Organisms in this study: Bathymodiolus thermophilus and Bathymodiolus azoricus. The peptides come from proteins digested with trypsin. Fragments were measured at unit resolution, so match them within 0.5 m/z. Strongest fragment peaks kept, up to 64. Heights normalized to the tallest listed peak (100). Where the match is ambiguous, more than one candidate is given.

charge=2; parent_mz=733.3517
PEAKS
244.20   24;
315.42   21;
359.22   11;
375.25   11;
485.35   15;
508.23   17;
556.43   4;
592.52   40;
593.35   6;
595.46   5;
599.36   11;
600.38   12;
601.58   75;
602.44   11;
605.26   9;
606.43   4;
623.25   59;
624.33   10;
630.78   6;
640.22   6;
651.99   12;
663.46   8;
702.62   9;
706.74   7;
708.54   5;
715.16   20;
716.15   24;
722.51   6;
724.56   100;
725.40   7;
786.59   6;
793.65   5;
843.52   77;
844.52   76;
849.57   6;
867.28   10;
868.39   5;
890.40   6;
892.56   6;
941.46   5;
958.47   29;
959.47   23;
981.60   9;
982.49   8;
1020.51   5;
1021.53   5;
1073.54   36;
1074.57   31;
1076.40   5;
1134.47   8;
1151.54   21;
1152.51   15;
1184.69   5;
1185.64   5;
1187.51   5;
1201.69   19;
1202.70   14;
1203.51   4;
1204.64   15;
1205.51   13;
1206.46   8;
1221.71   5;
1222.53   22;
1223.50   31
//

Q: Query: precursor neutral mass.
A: It comes to 1464.689 Da, via (m/z − 1.00728) × 2.

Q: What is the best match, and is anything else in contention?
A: {"YTQDDPFNGLAPK": "99%"}

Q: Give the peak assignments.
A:
244.20: y2
315.42: y3
485.35: y5
599.36: y6
843.52: y8
958.47: y9
1073.54: y10
1201.69: y11
601.58: y11 2+
651.99: y12 2+
508.23: b4
623.25: b5
867.28: b7
1151.54: b10
1222.53: b11
941.46: y9-NH3
1184.69: y11-NH3
592.52: y11-H2O 2+
375.25: b3-H2O
605.26: b5-H2O
1020.51: b9-H2O
1134.47: b10-NH3
1204.64: b11-H2O
724.56: prec-H2O 2+
606.43: b5-H2O isotope
624.33: b5 isotope
868.39: b7 isotope
1074.57: y10 isotope
1152.51: b10 isotope
1185.64: y11-NH3 isotope
1202.70: y11 isotope

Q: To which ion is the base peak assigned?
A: m/z 724.56, ion prec-H2O 2+, the whole peptide after loss of water.

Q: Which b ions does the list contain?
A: b4, b5, b7, b10 and b11.